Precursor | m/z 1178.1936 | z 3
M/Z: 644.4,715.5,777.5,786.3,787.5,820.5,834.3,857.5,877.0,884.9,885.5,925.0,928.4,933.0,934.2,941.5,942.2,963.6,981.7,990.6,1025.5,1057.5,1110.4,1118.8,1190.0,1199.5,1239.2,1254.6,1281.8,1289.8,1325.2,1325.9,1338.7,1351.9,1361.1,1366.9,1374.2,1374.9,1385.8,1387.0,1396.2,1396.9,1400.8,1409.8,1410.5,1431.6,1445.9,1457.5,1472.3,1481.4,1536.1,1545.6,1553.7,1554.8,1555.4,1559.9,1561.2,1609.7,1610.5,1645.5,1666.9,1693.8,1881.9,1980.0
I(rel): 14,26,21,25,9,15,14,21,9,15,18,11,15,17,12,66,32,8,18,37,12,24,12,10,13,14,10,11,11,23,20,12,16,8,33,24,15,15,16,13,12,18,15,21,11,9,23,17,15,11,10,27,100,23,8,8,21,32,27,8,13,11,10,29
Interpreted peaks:
- 644.4: y6
- 715.5: y7
- 786.3: y8
- 857.5: y9
- 928.4: y10
- 1057.5: y11
- 1199.5: y13
- 1385.8: y15
- 1553.7: y17
- 777.5: y17++
- 1666.9: y18
- 834.3: y18++
- 1366.9: y28++
- 1457.5: b15
- 1980.0: b19
- 990.6: b19++
- 1374.2: b28++
- 1409.8: b29++
- 1545.6: b32++
- 1609.7: b33++
- 1693.8: b35++
- 820.5: b17-H3PO4++
- 884.9: b18-H3PO4++
- 925.0: b18-H2O++
- 1881.9: b19-H3PO4
- 941.5: b19-H3PO4++
- 981.7: b19-H2O++
- 1118.8: b23-H3PO4++
- 1190.0: b25-H3PO4++
- 1289.8: b27-H3PO4++
- 1325.2: b28-H3PO4++
- 1361.1: b29-H3PO4++
- 1400.8: b29-H2O++
- 1396.2: b30-H3PO4++
- 1387.0: y15 13C
- 1554.8: y17 13C
Peptide call: TGQEAGQEGGADREAS[+79.9663]LELPAGEAAEAAAAAEEPAK
Match probability: 80%
Other contenders: T[+79.9663]GQEAGQEGGADREASLELPAGEAAEAAAAAEEPAK - 20%
Too few site-determining ions to place the modification firmly.

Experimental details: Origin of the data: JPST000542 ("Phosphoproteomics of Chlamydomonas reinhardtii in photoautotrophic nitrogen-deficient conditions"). Phosphopeptide-enriched digests of Chlamydomonas cells analysed by LC-MS/MS on an LTQ Orbitrap. Digest: trypsin. MS instrument: LTQ Orbitrap. Fragment tolerance: 0.5 m/z.